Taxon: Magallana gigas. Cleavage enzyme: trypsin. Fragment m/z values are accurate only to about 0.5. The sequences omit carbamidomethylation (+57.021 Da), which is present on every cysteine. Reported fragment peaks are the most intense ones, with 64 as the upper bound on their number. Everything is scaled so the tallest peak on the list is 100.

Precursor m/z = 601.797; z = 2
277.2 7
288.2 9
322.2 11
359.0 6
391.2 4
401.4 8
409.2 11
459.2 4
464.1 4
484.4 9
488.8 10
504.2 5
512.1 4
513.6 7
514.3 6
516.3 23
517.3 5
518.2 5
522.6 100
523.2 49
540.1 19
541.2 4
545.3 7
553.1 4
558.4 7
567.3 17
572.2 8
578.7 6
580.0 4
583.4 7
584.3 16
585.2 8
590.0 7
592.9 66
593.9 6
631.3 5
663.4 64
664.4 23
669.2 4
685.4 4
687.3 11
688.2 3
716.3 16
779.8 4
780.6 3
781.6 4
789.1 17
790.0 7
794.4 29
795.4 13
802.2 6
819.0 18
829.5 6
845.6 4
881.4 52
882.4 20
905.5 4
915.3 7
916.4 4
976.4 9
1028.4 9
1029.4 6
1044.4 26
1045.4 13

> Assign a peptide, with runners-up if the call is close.
1. SAYSMFDLLR	99%

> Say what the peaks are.
288.2 -> y2, 322.2 -> b3, 391.2 -> b4-H2O, 401.4 -> y3, 409.2 -> b4, 516.3 -> y4, 517.3 -> y4 13C, 522.6 -> y8++, 540.1 -> b5, 541.2 -> b5 13C, 558.4 -> y9++, 592.9 -> precursor-H2O++, 663.4 -> y5, 664.4 -> y5 13C, 669.2 -> b6-H2O, 687.3 -> b6, 688.2 -> b6 13C, 794.4 -> y6, 795.4 -> y6 13C, 802.2 -> b7, 881.4 -> y7, 882.4 -> y7 13C, 915.3 -> b8, 916.4 -> b8 13C, 1028.4 -> b9, 1029.4 -> b9 13C, 1044.4 -> y8, 1045.4 -> y8 13C

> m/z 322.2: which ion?
That peak, m/z 322.2, is b3: the first 3 residues (SAY), charge 1+.